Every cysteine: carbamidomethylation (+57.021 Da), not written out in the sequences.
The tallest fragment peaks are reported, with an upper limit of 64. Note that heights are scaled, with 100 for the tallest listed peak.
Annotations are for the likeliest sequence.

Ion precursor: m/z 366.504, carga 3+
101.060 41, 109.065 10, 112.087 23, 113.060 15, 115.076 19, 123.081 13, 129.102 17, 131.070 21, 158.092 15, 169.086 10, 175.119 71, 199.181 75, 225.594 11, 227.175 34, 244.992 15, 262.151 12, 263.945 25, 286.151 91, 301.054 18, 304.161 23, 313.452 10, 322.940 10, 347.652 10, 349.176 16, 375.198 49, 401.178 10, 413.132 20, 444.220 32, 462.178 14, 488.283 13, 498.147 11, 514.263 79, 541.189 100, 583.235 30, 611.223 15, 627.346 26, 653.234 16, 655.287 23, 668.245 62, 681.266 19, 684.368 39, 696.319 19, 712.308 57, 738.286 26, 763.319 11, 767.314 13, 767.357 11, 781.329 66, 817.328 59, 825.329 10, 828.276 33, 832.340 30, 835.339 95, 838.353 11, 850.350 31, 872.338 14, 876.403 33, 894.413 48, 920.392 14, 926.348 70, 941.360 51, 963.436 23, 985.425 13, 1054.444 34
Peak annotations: none
Ranked matches: none found

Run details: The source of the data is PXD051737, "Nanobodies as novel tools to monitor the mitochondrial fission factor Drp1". Taxon: Homo sapiens. Sample details: strain: HEK293; material: cell lysate pull-down (bound fraction); extract: nanotrap immunoprecipitation. Enzyme: trypsin. Source instrument: Q Exactive HF. Fragment peaks have been charge-reduced to 1+ wherever their charge could be determined.